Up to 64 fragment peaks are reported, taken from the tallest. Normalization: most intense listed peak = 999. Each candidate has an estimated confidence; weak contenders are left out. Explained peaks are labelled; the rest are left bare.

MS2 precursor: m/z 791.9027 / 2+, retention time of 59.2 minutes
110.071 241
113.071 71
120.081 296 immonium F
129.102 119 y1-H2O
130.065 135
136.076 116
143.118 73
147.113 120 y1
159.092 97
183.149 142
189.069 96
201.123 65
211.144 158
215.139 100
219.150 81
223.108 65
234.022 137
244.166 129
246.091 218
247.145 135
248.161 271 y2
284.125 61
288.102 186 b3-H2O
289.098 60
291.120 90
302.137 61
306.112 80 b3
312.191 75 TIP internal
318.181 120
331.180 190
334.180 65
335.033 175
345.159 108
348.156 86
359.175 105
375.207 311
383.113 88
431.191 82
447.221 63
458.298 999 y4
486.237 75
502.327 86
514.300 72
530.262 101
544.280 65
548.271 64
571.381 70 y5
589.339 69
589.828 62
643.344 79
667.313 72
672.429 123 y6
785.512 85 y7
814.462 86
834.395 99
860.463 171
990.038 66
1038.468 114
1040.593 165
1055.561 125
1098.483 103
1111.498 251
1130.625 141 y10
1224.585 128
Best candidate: SSMFGC(cam)QLTIPITK (0.99)
Calculated monoisotopic mass: 1581.7895 Da
Intensity explained: 31%
Bond coverage: 8 of 13
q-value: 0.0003
Observed mass: 1581.791 Da
Order taken from the database: S1-M3, G5-Q7, P11-I12

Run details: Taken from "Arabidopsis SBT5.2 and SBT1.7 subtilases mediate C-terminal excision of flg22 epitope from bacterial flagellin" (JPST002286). The digesting enzyme was trypsin. Acquisition: HCD on Q Exactive.